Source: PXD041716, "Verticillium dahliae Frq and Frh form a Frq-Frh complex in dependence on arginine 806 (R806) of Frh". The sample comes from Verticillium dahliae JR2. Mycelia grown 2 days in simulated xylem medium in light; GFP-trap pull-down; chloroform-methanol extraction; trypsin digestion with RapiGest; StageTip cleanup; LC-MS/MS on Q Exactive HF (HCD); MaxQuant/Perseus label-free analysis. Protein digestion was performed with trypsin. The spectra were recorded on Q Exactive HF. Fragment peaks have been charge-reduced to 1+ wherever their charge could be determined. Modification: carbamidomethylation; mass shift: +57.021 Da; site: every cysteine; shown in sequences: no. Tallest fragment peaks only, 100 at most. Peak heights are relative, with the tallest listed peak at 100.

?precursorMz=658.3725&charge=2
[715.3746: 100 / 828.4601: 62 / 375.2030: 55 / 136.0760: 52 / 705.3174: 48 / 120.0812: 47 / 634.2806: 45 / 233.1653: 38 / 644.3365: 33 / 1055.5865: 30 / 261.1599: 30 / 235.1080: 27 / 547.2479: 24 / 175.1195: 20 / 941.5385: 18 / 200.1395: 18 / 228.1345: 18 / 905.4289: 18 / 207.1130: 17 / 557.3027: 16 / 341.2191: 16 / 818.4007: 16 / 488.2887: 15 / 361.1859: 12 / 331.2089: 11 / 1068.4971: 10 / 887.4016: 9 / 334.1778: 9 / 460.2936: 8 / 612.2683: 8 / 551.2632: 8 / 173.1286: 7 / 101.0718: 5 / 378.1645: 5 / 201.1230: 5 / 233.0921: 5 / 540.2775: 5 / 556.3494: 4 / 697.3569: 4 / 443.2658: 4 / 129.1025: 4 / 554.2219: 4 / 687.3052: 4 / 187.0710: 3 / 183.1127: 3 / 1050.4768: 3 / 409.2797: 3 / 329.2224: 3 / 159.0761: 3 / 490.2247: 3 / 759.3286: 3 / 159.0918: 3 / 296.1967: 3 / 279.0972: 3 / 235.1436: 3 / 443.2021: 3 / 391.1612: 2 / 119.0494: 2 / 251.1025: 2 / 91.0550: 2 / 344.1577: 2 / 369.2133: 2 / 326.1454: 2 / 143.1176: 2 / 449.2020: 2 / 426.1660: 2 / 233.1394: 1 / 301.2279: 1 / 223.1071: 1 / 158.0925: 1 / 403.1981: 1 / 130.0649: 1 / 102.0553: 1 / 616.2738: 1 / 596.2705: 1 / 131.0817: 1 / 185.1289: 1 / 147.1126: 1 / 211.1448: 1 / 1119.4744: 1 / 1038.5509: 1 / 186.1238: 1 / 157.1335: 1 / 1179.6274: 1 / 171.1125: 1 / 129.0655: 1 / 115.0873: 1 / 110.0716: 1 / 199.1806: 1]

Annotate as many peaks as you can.
y1 175.12; y3 331.21; y5 557.30; y6 644.34; y7 715.37; y8 828.46; y9 941.54; y10 1055.59; b2 261.16; b3 375.20; b4 488.29; y1-NH3 158.09; y5-NH3 540.28; y7-H2O 697.36; y10-NH3 1038.55; a2 233.17; a4 460.29; internal AS-CO 131.08; internal IA-CO 157.13; internal AS 159.08; internal IA 185.13; internal EG 187.07; internal LN-CO 200.14; internal LN 228.13; internal LNL 341.22; internal IASP 369.21; E immonium 102.06; F immonium 120.08

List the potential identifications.
FLNLIASPEGVR
Certainty: almost certain

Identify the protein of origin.
uracil phosphoribosyltransferase (VDGE_30567, A0A2J8DZY6), residues 198 to 209 (not unique: other genes encoding it, 1).